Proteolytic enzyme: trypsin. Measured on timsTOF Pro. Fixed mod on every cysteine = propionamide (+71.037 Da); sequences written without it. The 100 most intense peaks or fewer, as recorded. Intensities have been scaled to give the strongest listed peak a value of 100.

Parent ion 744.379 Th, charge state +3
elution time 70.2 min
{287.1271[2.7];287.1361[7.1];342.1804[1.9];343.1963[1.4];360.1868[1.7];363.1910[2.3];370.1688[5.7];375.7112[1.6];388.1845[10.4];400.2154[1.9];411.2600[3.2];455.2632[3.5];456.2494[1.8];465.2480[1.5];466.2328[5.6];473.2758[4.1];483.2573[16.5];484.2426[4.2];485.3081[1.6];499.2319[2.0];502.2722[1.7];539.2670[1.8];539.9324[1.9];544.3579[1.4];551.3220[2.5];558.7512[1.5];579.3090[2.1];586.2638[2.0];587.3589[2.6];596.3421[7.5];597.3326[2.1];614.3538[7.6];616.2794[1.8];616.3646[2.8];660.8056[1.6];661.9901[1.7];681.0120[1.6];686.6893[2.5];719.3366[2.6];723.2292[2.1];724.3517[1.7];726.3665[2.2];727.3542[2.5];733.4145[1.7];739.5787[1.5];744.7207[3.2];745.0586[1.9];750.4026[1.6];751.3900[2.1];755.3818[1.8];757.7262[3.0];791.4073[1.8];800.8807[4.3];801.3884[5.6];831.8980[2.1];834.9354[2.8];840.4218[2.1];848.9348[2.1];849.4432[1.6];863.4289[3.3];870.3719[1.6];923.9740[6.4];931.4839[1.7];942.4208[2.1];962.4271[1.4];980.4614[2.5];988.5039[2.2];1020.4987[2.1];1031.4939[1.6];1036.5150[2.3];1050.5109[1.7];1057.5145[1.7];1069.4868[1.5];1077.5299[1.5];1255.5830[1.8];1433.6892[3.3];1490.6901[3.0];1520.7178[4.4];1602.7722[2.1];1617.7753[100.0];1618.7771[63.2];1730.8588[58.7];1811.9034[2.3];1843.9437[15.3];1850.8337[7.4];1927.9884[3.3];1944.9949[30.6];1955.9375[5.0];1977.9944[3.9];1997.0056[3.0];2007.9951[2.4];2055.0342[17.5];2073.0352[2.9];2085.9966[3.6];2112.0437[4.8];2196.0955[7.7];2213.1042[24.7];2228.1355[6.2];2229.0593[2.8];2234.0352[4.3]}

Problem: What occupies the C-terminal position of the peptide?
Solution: It is lysine (K).

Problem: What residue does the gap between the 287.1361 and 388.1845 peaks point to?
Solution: The gap comes to 101.0484. The residue that fits is threonine (T), residue mass 101.0477.

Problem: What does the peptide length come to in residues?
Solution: A total of 20 residues.

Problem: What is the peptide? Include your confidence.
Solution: TGQTILPSLNEVDHSYLSEK
Certainty: 0.99

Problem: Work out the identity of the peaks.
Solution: y3 363.1910; y6 726.3665; y7 863.4289; y9 1077.5299; y9²⁺ 539.2670; y11²⁺ 660.8056; y12 1433.6892; y13 1520.7178; y14 1617.7753; y15 1730.8588; y16 1843.9437; y17 1944.9949; y18 2073.0352; b3 287.1361; b4 388.1845; b6 614.3538; b18 1955.9375; y14-NH3²⁺ 800.8807; y17-NH3 1927.9884; y18-H2O 2055.0342; y19-H2O 2112.0437; b4-H2O 370.1688; b5-H2O 483.2573; b5-NH3 484.2426; b6-H2O 596.3421; b6-NH3 597.3326; a4 360.1868; internal QTI 343.1963; internal ILPS 411.2600; y14-NH3²⁺+i 801.3884; y14+i 1618.7771

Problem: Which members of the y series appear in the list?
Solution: y3, y6, y7, y9, y11, y12, y13, y14, y15, y16, y17 and y18.

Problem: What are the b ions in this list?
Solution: b3, b4, b6 and b18.

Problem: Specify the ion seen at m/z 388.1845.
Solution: The peak at m/z 388.1845 belongs to b4, i.e. the first 4 residues (TGQT), charge 1+.

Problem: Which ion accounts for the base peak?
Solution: The peak at m/z 1617.7753 is the ion y14, which here means the last 14 residues (PSLNEVDHSYLSEK), charge 1+.